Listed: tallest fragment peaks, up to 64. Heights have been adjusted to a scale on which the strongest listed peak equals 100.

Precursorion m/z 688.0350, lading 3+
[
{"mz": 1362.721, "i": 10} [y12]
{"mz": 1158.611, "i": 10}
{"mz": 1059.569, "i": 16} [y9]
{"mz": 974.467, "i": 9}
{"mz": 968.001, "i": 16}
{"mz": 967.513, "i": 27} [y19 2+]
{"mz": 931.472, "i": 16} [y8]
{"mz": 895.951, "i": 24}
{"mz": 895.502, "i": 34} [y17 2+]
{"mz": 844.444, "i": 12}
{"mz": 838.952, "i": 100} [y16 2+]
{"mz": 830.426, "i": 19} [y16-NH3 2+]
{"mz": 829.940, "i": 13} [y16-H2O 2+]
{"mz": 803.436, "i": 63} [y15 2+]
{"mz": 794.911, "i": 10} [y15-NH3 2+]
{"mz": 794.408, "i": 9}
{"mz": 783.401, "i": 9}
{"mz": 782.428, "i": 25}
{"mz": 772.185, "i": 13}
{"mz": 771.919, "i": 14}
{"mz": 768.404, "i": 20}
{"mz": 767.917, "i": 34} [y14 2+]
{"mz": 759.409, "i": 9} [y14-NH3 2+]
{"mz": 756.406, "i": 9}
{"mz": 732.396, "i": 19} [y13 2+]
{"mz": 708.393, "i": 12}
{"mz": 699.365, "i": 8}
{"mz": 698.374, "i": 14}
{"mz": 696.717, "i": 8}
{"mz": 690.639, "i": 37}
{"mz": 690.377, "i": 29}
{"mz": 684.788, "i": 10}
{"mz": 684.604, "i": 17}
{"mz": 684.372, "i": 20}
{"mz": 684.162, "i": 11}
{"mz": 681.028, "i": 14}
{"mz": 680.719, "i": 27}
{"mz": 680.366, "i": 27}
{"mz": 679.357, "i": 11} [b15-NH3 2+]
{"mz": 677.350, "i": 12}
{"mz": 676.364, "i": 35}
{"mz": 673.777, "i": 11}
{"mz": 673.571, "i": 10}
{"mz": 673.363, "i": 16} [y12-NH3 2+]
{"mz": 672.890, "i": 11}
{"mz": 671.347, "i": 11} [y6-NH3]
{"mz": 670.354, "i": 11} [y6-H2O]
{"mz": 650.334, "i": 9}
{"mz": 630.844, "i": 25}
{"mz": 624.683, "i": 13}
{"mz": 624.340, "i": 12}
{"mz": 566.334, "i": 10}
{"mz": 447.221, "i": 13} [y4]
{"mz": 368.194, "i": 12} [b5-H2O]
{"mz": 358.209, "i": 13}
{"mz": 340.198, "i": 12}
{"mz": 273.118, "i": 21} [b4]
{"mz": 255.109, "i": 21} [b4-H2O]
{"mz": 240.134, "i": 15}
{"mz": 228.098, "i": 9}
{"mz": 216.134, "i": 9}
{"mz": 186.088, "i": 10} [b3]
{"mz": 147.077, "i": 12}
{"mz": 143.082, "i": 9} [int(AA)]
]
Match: GAGSIAAATGFVKKDQLGKNE - 99%
PTMs: none | Molecular formula: C89H148N26O30 | Monoisotopic mass: 2061.0855 Da | Precursor error: -1.1 ppm | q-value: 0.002 | Organism: Homo sapiens | Measured neutral mass: 2061.083 Da | Residues the ladder does not order: G1-A2, G10-V12, K14-L17, G18-E21

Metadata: Sample origin: Homo sapiens. Recorded for this sample: material: blood serum; clinical group: healthy; extract: endogenous peptides (below 10 kDa ultrafiltrate, C18 desalted). The samples were not digested with a protease. Tandem mass spectra were obtained on Q Exactive HF.